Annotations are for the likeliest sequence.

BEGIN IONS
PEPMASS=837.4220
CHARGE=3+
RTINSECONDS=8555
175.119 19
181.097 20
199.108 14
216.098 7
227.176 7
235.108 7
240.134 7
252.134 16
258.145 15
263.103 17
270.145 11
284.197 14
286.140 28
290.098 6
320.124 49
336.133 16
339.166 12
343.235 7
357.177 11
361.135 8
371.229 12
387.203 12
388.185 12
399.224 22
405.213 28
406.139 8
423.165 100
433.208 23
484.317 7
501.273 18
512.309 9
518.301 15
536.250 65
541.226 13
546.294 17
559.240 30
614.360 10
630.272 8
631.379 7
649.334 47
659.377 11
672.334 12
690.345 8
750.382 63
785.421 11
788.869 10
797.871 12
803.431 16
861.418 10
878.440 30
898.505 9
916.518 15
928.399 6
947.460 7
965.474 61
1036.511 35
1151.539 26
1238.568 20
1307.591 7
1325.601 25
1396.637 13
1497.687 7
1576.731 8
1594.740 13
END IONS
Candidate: none found

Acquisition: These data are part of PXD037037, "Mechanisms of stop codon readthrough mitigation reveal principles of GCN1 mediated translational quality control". The study covers Caenorhabditis elegans and Homo sapiens. Enzyme: trypsin. Run on Q Exactive HF, fragmented with HCD.